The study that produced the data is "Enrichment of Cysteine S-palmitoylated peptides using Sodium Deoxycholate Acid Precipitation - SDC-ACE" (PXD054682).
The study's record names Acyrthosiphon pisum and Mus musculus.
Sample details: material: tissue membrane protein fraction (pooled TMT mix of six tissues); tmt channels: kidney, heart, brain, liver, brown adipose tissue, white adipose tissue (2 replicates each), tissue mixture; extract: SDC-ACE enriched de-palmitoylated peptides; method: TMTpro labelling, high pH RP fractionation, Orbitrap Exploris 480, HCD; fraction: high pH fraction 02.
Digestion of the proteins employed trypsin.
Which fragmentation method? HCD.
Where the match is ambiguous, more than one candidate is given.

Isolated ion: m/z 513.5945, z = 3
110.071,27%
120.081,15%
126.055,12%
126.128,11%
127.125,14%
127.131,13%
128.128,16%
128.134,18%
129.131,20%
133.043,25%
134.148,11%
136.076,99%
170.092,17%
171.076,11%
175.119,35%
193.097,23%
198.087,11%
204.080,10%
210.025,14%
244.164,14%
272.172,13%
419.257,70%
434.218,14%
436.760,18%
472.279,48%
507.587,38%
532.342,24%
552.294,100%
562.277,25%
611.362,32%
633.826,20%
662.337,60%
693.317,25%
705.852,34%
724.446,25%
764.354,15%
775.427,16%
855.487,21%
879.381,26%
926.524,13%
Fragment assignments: 175.119 [y1]; 272.172 [y2]; 436.760 [y7++]; 472.279 [y8++]; 552.294 [y9++]; 633.826 [y10++]; 662.337 [y11++]; 705.852 [y12++]; 611.362 [y5-NH3]; 724.446 [y6-NH3]; 855.487 [y7-NH3]; 926.524 [y8-NH3]; 198.087 [b2-H2O]; 507.587 [precursor-H2O+++]; 133.043 [Imm-C(cam)]; 136.076 [Imm-Y]
Match: QSGYC[Carbamidomethyl]AMISRIPR (0.90)
Formula: C64H107N21O19S2
Calculated mass: 1537.7494 Da
Precursor mass error: +8.0 ppm
Matched intensity: 56%
Cleavages seen: 8 of 12
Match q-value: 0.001
Source protein: Complex I intermediate-associated protein 30, mitochondrial (Ndufaf1, Q9CWX2)
Position in protein: 180-192
Taxon: Mus musculus
Observed mass: 1537.762 Da